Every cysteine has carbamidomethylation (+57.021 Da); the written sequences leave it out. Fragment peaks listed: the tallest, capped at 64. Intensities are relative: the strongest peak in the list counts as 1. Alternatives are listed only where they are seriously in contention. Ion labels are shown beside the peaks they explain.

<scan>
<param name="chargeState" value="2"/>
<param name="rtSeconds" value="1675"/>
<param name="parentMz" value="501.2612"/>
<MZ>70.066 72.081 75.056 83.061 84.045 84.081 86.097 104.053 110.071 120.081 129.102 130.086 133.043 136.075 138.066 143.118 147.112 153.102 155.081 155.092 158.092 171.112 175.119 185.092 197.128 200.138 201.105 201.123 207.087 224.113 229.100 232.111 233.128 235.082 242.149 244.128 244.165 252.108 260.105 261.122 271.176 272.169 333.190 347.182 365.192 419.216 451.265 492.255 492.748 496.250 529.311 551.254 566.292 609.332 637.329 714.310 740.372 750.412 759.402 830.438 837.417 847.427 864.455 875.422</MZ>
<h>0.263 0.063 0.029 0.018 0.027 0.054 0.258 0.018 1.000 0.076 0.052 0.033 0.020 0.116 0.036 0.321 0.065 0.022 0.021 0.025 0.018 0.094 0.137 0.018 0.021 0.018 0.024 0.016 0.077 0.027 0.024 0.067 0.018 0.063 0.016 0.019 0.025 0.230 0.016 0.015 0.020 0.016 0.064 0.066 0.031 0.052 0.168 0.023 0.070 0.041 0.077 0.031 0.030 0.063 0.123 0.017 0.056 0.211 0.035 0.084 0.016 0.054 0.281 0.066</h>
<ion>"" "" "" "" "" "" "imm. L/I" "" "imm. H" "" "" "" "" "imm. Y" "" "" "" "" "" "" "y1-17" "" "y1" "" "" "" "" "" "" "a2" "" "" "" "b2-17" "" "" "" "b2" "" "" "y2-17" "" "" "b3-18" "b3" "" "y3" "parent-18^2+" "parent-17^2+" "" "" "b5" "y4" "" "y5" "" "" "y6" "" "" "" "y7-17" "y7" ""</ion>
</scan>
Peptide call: HNLADYLR, probability 99%
Modified residues: none; Molecular formula: C44H68N14O13; Calculated mass: 1000.5090 Da; Mass error: -1.2 ppm

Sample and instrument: The sample: material: salivary glands (mature females); extract: soluble protein, trypsin digest. The proteins were cleaved with trypsin. Instrument used: Q Exactive Plus.